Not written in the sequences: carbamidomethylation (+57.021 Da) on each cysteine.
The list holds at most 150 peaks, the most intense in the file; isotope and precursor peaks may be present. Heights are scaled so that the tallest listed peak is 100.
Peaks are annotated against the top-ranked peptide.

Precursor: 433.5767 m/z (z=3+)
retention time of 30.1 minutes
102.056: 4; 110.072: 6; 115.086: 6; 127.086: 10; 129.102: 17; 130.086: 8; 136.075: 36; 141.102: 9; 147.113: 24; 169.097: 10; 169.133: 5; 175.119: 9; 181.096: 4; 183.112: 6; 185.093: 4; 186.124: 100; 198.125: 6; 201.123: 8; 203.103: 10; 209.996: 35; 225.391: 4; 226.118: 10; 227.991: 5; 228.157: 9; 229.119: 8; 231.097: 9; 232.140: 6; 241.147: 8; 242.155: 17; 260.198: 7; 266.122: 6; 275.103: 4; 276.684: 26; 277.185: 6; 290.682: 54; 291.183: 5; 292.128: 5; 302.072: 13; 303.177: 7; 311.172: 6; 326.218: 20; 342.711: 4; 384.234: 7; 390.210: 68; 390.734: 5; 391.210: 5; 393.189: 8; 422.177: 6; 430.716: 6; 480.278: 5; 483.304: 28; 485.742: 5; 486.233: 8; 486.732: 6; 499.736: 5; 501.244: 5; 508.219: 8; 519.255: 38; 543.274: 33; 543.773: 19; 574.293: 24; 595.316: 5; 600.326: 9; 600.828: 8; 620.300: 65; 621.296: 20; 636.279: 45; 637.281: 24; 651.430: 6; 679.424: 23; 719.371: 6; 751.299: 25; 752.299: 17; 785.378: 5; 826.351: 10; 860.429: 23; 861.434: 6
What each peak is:
y1 +R 175.119
y2 +G 232.140
y3 +A 303.177
y4 +S 390.210
y5 +E 519.255
y6 +T 620.300
y7 +V 719.371
y11++ 600.326
b3 +VQR 384.234
b4 +V 483.304
b4++ 242.155
b5++ +P 290.682
b6 +V 679.424
y5-H2O 501.244
a6 651.430
imm E 102.056
b5++ isotope 291.183
y4 isotope 391.210
y11++ isotope 600.828
Plausible peptides:
1. VQRVPVTESAGR (prob. 99%)
Chemical formula: C54H95N19O18 | Monoisotopic mass: 1297.7102 Da | Precursor error: -1.5 ppm | Share of listed intensity explained: 33%

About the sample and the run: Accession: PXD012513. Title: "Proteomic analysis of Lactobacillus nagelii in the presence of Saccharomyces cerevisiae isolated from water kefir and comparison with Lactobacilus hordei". Conditions of this sample: organism: Liquorilactobacillus hordei; strain: TMW 1.1822; material: whole culture cells; treatment: none (single culture); time: 10 hour; medium: water kefir medium. For digestion, trypsin was used. MS2 spectra: HCD, acquired on Q Exactive HF.